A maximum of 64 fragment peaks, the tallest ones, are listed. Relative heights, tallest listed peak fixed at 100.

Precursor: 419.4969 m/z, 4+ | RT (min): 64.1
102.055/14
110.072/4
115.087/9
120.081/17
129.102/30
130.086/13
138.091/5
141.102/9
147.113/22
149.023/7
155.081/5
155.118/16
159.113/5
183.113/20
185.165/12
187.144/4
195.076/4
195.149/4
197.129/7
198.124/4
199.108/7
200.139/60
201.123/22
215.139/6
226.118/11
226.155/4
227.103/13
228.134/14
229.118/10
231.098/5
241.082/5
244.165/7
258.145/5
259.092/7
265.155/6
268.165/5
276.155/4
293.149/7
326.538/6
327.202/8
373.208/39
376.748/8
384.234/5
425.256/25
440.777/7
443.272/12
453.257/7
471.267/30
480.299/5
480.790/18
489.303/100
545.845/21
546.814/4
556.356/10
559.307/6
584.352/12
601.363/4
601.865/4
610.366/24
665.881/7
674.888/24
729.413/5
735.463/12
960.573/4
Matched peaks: 147.113 y1 +K | 244.165 y2 +P | 376.748 y6^2+ | 440.777 y7^2+ +Q | 489.303 y8^2+ +P | 326.538 y8^3+ | 545.845 y9^2+ +L | 610.366 y10^2+ +E | 674.888 y11^2+ +E | 228.134 b2 +NL | 327.202 b3 +V | 129.102 y1-H2O | 130.086 y1-NH3 | 226.155 y2-H2O | 735.463 y6-NH3 | 960.573 y8-NH3 | 480.790 y8-NH3^2+ | 601.363 y10-H2O^2+ | 665.881 y11-H2O^2+ | 200.139 a2 | 197.129 int(VP) | 198.124 int(PQ-CO) | 201.123 int(VE-CO) | 226.118 int(PQ) | 229.118 int(VE) | 231.098 int(EE-CO) | 241.082 int(EE-H2O) | 259.092 int(EE) | 102.055 imm. E | 601.865 y10-H2O^2+ isotope
Best hit: NLVEELPQPRRVPK [very strong]
PTMs: none | Formula: C74H127N23O21 | Monoisotopic mass: 1673.9577 Da | Precursor mass error: +0.5 ppm | Share of listed intensity explained: 59% | Protein match: Large ribosomal subunit protein uL13m (Mrpl13, Q9D1P0) | Location: 140-153 | Species: Mus musculus | Precursor neutral mass: 1673.958 Da
Probably co-isolated: RLNSLLSVPEK (3+), giving 276.155 y2 | 373.208 y3 | 384.234 b3 | 471.267 b4 | 559.307 y5 | 584.352 b5

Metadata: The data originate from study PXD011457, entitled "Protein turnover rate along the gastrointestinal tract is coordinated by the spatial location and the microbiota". Sample organism: Mus musculus. Experimental condition: fraction: SAX fraction pH 11. The protein sample was treated with trypsin for digestion. MS2 fragmentation method: HCD.